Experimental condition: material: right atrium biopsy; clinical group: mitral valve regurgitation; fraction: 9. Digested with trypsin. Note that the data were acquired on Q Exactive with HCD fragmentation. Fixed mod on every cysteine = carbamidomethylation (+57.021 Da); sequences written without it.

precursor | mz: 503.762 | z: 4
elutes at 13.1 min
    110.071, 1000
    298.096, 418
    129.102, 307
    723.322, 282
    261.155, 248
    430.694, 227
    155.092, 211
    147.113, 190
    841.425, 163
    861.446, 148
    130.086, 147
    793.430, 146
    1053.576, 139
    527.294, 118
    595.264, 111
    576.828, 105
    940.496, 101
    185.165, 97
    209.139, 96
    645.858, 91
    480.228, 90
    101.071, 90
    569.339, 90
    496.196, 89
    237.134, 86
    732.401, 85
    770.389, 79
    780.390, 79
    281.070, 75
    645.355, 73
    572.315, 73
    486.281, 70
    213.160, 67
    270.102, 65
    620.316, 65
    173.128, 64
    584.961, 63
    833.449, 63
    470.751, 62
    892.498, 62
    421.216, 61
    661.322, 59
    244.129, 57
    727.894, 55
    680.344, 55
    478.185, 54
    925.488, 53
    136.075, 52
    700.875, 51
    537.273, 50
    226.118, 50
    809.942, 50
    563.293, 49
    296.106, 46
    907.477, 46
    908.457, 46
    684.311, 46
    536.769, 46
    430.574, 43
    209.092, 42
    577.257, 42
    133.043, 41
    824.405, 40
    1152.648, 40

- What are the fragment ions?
  y1 +K at 147.113, y2 +N at 261.155, y6 at 770.389, y7 +A at 841.425, y7^2 at 421.216, y8 +V at 940.496, y8^2 at 470.751, y9 +L at 1053.576, y9^2 at 527.294, y10 +V at 1152.648, y10^2 at 576.828, y11^2 +H at 645.355, y11^3 at 430.574, y15^3 at 572.315, b2 +HC at 298.096, b4 +PT at 496.196, b5 +V at 595.264, b6 +Q at 723.322, b7^2 +H at 430.694, b8^2 +V at 480.228, b9^2 +L at 536.769, y1-18 at 129.102, y1-17 at 130.086, y2-17 at 244.129, y7-17 at 824.405, y12-17^2 at 700.875, b4-18 at 478.185, b5-18 at 577.257, a2 at 270.102, int VL-28 at 185.165, int HV-28 at 209.139, int VL at 213.160, int HV at 237.134, int PTVQH at 563.293, immonium Q at 101.071, immonium H at 110.071, immonium C(cam) at 133.043, b9^2 13C at 537.273, y11^2 13C at 645.858

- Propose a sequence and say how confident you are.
  HCPTVQHVLVAHRTDNK (99%)

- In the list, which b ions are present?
  b2, b4, b5, b6, b7, b8 and b9.

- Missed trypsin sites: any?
  1; cleavage was missed after R13.